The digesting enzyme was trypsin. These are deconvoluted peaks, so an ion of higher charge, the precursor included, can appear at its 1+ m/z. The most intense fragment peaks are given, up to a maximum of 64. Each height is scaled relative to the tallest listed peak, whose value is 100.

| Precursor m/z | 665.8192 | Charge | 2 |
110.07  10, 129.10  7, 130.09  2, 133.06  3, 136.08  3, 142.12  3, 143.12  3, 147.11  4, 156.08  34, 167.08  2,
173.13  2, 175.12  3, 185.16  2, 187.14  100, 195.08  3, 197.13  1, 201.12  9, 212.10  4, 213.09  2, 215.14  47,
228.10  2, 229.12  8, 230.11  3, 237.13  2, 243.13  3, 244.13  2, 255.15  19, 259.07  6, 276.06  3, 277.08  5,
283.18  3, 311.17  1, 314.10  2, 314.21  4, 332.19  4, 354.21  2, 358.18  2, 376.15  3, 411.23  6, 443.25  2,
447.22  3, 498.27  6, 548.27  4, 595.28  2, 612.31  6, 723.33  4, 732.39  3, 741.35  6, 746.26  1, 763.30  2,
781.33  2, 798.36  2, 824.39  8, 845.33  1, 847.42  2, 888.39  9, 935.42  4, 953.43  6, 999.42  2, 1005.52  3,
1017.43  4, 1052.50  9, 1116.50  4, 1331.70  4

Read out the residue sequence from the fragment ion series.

For the precursor at m/z 665.8192 in charge state 2+, the neutral mass is 1329.624 Da.

y series | from C-terminus | start H2O + H+ (19.018):
y1 156.08: +137.06 = H
y2 255.15: +99.07 = V
y3 354.21: +99.06 = V
y4 411.23: +57.02 = G
y5 498.27: +87.04 = S
y6 612.31: +114.04 = N
y7 741.35: +129.04 = E
y8 888.39: +147.04 = M(+15.99)
y9 1017.43: +129.04 = E
y10 1116.50: +99.07 = V
Taking the last y ion from MH+ leaves 214.13 = a mass that would fit L/I + T

b-ion ladder, read starting at the N-terminus, from a single proton (1.007):
b2 215.14: +214.13 = a mass that would fit L/I + T
b3 314.21: +99.07 = V
b4 443.25: +129.04 = E

Together the steps give {214.13}VEM(ox)ENSGVVH, with each open stretch written as its mass.

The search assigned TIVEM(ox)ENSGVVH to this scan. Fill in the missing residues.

214.13 Da is TI, whose residues add up to 214.132.
The whole peptide comes to 1329.623 Da, against 1329.624 measured.

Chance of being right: 0.99
What each peak is: y1 +H at 156.08, y2 +V at 255.15, y3 +V at 354.21, y4 +G at 411.23, y5 +S at 498.27, y6 +N at 612.31, y7 +E at 741.35, y8 +M(ox) at 888.39, y9 +E at 1017.43, y10 +V at 1116.50, b2 +TI at 215.14, b3 +V at 314.21, b4 +E at 443.25, y2-18 at 237.13, y6-17 at 595.28, y7-18 at 723.33, y8-64 at 824.39, y9-64 at 953.43, y9-18 at 999.42, y10-64 at 1052.50, b2-18 at 197.13, a2 at 187.14, VE-28 internal at 201.12, VE internal at 229.12, SGV internal at 244.13, EM(ox)-18 internal at 259.07, EM(ox) internal at 277.08, VEM(ox) internal at 376.15, imm(H) at 110.07